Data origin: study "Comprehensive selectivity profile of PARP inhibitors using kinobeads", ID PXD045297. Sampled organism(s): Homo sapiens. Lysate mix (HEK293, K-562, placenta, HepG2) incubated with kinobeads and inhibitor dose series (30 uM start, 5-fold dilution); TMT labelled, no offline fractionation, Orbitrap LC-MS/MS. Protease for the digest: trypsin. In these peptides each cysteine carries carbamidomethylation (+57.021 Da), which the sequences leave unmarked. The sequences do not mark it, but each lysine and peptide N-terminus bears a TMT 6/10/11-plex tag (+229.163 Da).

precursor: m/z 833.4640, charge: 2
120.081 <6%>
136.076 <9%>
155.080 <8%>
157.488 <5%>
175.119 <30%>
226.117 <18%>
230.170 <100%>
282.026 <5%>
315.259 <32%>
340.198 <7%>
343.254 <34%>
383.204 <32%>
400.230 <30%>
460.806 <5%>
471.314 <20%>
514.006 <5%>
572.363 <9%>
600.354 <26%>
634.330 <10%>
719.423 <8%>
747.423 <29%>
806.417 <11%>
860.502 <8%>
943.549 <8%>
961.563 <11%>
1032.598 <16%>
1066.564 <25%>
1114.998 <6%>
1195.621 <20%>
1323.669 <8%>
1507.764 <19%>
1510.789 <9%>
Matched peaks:
y1 +R 175.119
y4 +PGA 400.230
y6 +YA 634.330
y8 +TA 806.417
y10 +FL 1066.564
y11 +E 1195.621
y12 +Q 1323.669
b1 +L 343.254
b2 +Q 471.314
b3 +E 600.354
b4 +F 747.423
b5 +L 860.502
b6 +T 961.563
b7 +A 1032.598
y4-NH3 383.204
b6-H2O 943.549
a1 315.259
a3 572.363
internal PG 155.080
internal APG 226.117
Imm-F 120.081
Imm-Y 136.076
whole tag 230.170
Peptide call: LQEFLTAYAPGAR - high, 99%
Modifications: only the fixed ones; Formula: C74[13C]4H121N18[15N]O21; Theoretical neutral mass: 1664.9089 Da; Explained intensity: 88%; Backbone bonds with an ion: 9 of 12; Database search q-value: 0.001; Protein match: Microtubule-associated serine/threonine-protein kinase 3 (MAST3, O60307); Taxon: Homo sapiens; Order not shown by the fragments: Y8-A9, P10-A12